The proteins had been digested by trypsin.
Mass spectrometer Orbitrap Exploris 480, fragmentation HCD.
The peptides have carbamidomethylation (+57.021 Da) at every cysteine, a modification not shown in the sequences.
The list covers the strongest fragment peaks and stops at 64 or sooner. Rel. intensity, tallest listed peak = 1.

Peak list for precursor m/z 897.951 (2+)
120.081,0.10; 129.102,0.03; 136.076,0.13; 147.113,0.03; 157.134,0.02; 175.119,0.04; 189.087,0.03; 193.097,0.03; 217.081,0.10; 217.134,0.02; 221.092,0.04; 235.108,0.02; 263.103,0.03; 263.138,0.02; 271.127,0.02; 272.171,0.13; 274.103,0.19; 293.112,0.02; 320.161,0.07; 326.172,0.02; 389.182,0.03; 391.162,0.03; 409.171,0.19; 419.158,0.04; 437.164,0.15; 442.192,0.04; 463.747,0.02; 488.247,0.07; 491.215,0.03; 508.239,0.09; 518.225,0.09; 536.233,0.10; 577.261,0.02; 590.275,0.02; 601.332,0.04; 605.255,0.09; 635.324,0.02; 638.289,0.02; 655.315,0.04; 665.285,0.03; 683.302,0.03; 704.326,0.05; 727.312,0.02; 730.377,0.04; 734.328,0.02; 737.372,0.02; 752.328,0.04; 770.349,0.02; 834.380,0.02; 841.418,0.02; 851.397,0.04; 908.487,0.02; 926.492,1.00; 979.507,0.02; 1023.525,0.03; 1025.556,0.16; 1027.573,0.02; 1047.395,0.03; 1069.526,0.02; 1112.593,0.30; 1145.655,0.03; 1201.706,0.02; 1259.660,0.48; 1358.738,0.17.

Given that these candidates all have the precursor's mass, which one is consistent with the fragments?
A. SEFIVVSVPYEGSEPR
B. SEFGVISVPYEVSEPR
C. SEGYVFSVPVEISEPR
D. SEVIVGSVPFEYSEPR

Option C: SEGYVFSVPVEISEPR.

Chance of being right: 99%
What each peak is:
120.08	imm F
136.08	imm Y
175.12	y1
189.09	a2
193.10	internal GY-28
217.08	b2
221.09	internal GY
235.11	internal FS
263.14	internal YV
272.17	y2
274.10	b3
320.16	internal GYV
326.17	internal PVE
409.17	a4
419.16	b4-18
437.16	b4
463.75	y8^2
488.25	y4
508.24	a5
518.23	b5-18
536.23	b5
601.33	y5
665.29	b6-18
683.30	b6
730.38	y6
752.33	b7-18
851.40	b8-18
908.49	y8-18
926.49	y8
1025.56	y9
1112.59	y10
1259.66	y11
1358.74	y12